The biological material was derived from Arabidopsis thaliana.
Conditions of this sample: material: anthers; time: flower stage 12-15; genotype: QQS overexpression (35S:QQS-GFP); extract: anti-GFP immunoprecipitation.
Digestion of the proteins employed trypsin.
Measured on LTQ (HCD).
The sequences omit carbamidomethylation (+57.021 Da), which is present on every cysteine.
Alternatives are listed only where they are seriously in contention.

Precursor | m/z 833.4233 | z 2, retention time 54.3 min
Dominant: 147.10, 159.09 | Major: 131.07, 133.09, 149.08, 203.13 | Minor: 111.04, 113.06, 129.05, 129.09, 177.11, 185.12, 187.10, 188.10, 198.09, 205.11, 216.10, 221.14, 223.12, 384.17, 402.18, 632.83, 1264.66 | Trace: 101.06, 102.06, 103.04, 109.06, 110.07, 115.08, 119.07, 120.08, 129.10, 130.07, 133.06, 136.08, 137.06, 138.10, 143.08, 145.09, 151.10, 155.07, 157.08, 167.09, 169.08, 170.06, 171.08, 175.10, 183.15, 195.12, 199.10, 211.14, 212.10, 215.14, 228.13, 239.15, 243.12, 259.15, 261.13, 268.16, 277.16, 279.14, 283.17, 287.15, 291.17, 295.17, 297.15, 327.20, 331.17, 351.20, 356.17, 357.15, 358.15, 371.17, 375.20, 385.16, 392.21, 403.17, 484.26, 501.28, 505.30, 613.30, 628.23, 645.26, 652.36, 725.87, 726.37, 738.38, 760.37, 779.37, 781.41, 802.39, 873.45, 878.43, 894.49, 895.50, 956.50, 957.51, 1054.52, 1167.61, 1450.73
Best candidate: NTWPLCLEFLTSGK
ID confidence: 99%
PTMs: only the fixed ones | Elemental formula: C76H116N18O22S | Monoisotopic mass: 1664.8232 Da | Precursor error: +5.3 ppm | Matched intensity: 27% | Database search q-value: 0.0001 | Species: Arabidopsis thaliana | Precursor neutral mass: 1664.832 Da | Residues whose order the peaks leave open: N1-T2, S12-K14
Peak identities: 291.17 = y3, 392.21 = y4, 505.30 = y5, 652.36 = y6, 781.41 = y7, 894.49 = y8, 1054.52 = y9, 1167.61 = y10, 1264.66 = y11, 632.83 = y11(2+), 1450.73 = y12, 725.87 = y12(2+), 216.10 = b2, 402.18 = b3, 129.10 = y1-H2O, 198.09 = b2-H2O, 384.17 = b3-H2O, 188.10 = a2, 371.17 = internal-PLC, 484.26 = internal-PLCL, 613.30 = internal-PLCLE, 760.37 = internal-PLCLEF, 102.06 = immonium E, 120.08 = immonium F, 159.09 = immonium W, 726.37 = y12(2+) isotope